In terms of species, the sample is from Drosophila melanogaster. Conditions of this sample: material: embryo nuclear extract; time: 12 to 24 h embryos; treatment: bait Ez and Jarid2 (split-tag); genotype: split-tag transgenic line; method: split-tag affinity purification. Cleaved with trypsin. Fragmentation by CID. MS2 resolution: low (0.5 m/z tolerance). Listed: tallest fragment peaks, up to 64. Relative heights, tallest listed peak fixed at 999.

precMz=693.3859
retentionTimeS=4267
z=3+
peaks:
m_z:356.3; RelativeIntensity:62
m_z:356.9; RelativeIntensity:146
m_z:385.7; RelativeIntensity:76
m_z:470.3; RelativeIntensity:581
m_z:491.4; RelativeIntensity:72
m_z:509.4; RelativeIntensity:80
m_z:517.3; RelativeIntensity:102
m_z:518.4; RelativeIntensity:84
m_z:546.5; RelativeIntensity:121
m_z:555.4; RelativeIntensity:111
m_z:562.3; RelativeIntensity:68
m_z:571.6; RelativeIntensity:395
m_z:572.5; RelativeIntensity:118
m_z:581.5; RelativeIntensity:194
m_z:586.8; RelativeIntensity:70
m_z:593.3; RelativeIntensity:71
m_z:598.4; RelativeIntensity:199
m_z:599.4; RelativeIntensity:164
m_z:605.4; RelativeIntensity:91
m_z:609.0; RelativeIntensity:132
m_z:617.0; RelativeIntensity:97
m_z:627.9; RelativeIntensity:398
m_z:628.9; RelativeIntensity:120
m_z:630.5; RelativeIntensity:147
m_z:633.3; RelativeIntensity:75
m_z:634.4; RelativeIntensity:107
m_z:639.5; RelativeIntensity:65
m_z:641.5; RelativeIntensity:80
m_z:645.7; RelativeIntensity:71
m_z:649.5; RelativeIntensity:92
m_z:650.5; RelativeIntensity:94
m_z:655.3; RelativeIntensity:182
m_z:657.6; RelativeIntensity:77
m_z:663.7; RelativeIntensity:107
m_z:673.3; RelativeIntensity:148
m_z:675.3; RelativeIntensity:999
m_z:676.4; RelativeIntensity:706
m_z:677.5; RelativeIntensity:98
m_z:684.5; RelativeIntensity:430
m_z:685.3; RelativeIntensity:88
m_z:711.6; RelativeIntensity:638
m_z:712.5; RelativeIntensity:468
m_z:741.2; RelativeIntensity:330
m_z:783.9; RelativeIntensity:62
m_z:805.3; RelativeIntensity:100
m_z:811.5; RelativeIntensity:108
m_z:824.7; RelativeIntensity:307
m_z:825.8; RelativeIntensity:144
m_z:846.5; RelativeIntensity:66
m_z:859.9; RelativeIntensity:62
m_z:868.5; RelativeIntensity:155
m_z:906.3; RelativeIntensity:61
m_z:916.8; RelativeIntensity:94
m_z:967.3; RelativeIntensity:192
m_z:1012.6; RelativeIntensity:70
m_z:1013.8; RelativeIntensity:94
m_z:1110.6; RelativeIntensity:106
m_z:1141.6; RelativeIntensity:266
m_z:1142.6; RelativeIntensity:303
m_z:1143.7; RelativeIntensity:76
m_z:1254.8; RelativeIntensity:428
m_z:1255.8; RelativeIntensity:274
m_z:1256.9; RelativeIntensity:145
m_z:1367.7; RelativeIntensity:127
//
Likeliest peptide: LPPPYEEADELIIQPILK - 90%
Molecular formula: C98H156N20O29
Intensity explained: 50%
Backbone bonds with an ion: 6 of 17
Protein match: Kismet, isoform C (kis, B7Z002)
Location: 5390-5407
Observed mass: 2077.136 Da
Residues whose order the peaks leave open: L1-D9, P15-K18
Ion assignments: y(4) at 470.3, y(5) at 598.4, y(6) at 711.6, y(7) at 824.7, b(9) at 1012.6, b(10) at 1141.6, b(10)²⁺ at 571.6, b(11) at 1254.8, b(11)²⁺ at 627.9, b(12) at 1367.7, b(12)²⁺ at 684.5, b(13)²⁺ at 741.2, b(14)²⁺ at 805.3, y(5)-NH3 at 581.5, b(10)-H2O²⁺ at 562.3, b(12)-H2O²⁺ at 675.3, y(7) 13C at 825.8, b(11) 13C at 1255.8